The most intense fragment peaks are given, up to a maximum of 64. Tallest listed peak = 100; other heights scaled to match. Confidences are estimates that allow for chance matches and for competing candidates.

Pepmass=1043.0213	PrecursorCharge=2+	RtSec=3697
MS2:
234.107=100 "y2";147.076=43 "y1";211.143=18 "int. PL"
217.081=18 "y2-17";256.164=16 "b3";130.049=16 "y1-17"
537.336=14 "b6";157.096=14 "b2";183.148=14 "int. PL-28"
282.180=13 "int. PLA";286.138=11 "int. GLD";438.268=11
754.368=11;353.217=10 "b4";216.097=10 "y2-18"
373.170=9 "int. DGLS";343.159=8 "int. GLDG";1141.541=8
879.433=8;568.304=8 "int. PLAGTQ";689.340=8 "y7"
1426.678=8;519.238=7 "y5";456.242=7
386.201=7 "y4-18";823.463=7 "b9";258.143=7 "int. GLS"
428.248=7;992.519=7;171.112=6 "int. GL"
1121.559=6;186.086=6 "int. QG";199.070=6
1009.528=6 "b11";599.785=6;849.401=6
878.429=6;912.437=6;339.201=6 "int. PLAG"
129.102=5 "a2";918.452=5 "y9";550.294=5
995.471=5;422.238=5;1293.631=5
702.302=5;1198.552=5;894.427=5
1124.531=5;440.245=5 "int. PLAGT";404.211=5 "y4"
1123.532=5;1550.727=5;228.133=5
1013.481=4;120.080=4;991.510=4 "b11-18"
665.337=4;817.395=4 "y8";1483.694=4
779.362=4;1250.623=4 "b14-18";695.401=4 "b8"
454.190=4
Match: GVVPLAGTQGEGTTQGLDGLSQ
Confidence: 99%
Modifications: none
Theoretical neutral mass: 2084.0386 Da
Bonds covered: 14 of 21
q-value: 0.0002
From protein: Fructose-bisphosphate aldolase (LOC116288771, A0A6P8H7K2)
Location: 109-130
Precursor neutral mass: 2084.028 Da

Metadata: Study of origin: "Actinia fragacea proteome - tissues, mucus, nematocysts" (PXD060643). The sample derives from Actinia fragacea. Sample details: extract: SDT buffer protein extract, trypsin digest. The enzyme used for digestion was trypsin. Acquisition was done on Q Exactive HF.